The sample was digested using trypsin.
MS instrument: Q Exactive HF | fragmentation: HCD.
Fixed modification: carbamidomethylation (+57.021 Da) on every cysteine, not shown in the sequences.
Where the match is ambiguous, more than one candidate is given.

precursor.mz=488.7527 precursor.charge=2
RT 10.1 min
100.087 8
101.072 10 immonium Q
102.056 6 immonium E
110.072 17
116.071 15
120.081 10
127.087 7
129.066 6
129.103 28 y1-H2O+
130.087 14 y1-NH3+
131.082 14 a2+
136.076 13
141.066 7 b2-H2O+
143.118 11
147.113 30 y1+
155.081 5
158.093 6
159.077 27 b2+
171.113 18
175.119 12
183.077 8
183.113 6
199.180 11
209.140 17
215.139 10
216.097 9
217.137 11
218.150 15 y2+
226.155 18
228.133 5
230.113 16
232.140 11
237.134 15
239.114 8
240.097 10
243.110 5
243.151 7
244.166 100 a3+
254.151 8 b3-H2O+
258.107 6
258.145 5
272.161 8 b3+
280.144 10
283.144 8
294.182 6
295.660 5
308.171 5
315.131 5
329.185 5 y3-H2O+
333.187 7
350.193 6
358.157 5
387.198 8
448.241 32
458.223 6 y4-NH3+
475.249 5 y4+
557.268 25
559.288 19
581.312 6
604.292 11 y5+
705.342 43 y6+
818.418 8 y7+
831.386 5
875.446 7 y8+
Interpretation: TGITEQEAK
Confidence: near certain, 99%
PTMs: none | Formula: C40H69N11O17 | Calculated monoisotopic mass: 975.4873 Da | Precursor mass error: +3.6 ppm | Share of listed intensity explained: 43% | Precursor neutral mass: 975.491 Da